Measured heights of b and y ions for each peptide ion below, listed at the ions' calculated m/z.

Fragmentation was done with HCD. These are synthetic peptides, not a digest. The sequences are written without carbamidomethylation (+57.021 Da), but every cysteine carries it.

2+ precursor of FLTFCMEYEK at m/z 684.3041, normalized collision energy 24
147.113 4 [y1]
261.160 45 [b2]
276.155 2 [y2]
362.207 14 [b3]
430.170 1 [y6^2]
439.219 7 [y3]
503.704 3 [y7^2]
509.276 1 [b4]
554.228 14 [y8^2]
568.261 5 [y4]
610.770 3 [y9^2]
699.302 10 [y5]
859.332 31 [y6]
929.390 1 [b7]
1006.401 33 [y7]
1107.448 100 [y8]
1220.533 5 [y9]

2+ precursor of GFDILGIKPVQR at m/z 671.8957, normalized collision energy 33
175.119 11 [y1]
205.097 14 [b2]
303.178 2 [y2]
320.124 83 [b3]
399.253 9 [y7^2]
402.246 1 [y3]
433.208 28 [b4]
455.795 25 [y8^2]
499.299 54 [y4]
512.337 17 [y9^2]
546.292 5 [b5]
569.851 14 [y10^2]
603.314 8 [b6]
627.394 41 [y5]
643.385 2 [y11^2]
716.398 4 [b7]
740.478 17 [y6]
797.499 100 [y7]
910.583 50 [y8]
1023.667 5 [y9]
1138.694 6 [y10]
1168.672 1 [b11]

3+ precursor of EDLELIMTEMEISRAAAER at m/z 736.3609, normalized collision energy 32
175.119 15 [y1]
245.077 20 [b2]
358.161 16 [b3]
487.203 9 [b4]
567.290 7 [y10^2]
600.288 7 [b5]
631.812 8 [y11^2]
682.335 32 [y12^2]
747.856 100 [y13^2]
804.398 86 [y14^2]
860.940 57 [y15^2]
873.490 2 [y8]
916.942 6 [b16^2]
925.461 28 [y16^2]
982.003 11 [y17^2]
1039.516 4 [y18^2]

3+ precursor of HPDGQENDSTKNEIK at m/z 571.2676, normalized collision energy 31
147.113 30 [y1]
235.119 34 [b2]
260.197 37 [y2]
332.638 3 [b6^2]
350.146 6 [b3]
366.716 4 [y6^2]
389.239 4 [y3]
389.659 3 [b7^2]
407.167 3 [b4]
410.232 16 [y7^2]
447.173 4 [b8^2]
467.746 4 [y8^2]
503.282 14 [y4]
524.767 8 [y9^2]
535.226 17 [b5]
631.377 7 [y5]
662.282 3 [b12^2]
664.269 14 [b6]
681.828 23 [y12^2]
726.803 30 [b13^2]
732.425 11 [y6]
739.342 28 [y13^2]
778.311 4 [b7]
783.345 7 [b14^2]
787.868 100 [y14^2]
819.457 14 [y7]
893.338 7 [b8]
934.484 10 [y8]
1048.527 5 [y9]
1081.418 7 [b10]
1177.570 3 [y10]

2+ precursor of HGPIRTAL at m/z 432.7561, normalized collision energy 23
132.102 2 [y1]
195.088 62 [b2]
203.139 1 [y2]
281.166 3 [b5^2]
304.187 1 [y3]
331.690 2 [b6^2]
335.716 2 [y6^2]
364.227 3 [y7^2]
367.209 13 [b7^2]
405.224 2 [b4]
460.288 2 [y4]
561.326 1 [b5]
573.372 2 [y5]
670.425 80 [y6]
727.446 100 [y7]
733.410 1 [b7]

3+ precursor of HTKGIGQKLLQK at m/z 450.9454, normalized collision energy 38
147.113 75 [y1]
184.108 2 [b3^2]
212.619 6 [b4^2]
239.114 100 [b2]
269.161 14 [b5^2]
275.171 36 [y2]
315.221 3 [y5^2]
361.701 8 [b7^2]
367.209 10 [b3]
388.255 46 [y3]
424.230 27 [b4]
425.748 29 [b8^2]
482.290 23 [b9^2]
492.814 3 [y9^2]
501.340 49 [y4]
537.314 25 [b5]
538.832 6 [b10^2]
556.861 6 [y10^2]
594.336 15 [b6]
607.385 2 [y11^2]
629.434 30 [y5]
722.394 31 [b7]
757.493 3 [y6]
814.515 18 [y7]
850.489 8 [b8]
927.599 2 [y8]
984.620 12 [y9]

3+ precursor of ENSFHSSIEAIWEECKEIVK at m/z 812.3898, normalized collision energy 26
147.113 55 [y1]
246.181 14 [y2]
551.744 16 [b10^2]
610.803 64 [y9^2]
767.385 15 [y12^2]
867.443 22 [y14^2]
905.476 26 [y7]
910.959 60 [y15^2]
979.488 100 [y16^2]
1034.519 59 [y8]
1038.952 24 [b17^2]
1053.022 24 [y17^2]
1096.538 41 [y18^2]
1102.480 59 [b10]
1215.564 55 [b11]
1220.598 54 [y9]

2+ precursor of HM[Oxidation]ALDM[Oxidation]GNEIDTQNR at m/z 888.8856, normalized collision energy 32
175.119 22 [y1]
285.102 73 [b2]
356.139 38 [b3]
469.223 26 [b4]
518.268 100 [y4]
584.250 27 [b5]
633.295 42 [y5]
746.379 32 [y6]
1046.486 47 [y9]
1193.521 20 [y10]
1308.548 34 [y11]
1421.633 22 [y12]
1492.670 48 [y13]

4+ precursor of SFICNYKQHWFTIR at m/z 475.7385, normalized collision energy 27
175.119 6 [y1]
235.108 15 [b2]
288.203 3 [y2]
361.703 2 [y5^2]
389.251 8 [y3]
430.232 3 [y6^2]
457.215 2 [b7^2]
494.262 1 [y7^2]
518.254 40 [y11^3]
536.319 22 [y4]
555.949 100 [y12^3]
558.309 8 [y8^2]
604.972 17 [y13^3]
639.841 7 [y9^2]
696.862 32 [y10^2]
722.398 16 [y5]
776.878 42 [y11^2]
833.420 2 [y12^2]
859.457 3 [y6]
987.516 1 [y7]

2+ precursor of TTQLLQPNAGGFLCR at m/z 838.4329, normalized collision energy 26
175.119 18 [y1]
331.161 18 [b3]
444.245 17 [b4]
557.329 11 [b5]
685.388 11 [b6]
709.345 16 [y6]
780.382 12 [y7]
991.478 100 [y9]
1119.536 31 [y10]
1232.620 14 [y11]

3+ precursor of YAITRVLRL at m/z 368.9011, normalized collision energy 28
132.102 1 [y1]
235.108 3 [b2]
288.203 2 [y2]
328.732 1 [y5^2]
379.256 29 [y6^2]
401.287 5 [y3]
435.798 46 [y7^2]
471.316 100 [y8^2]
500.355 2 [y4]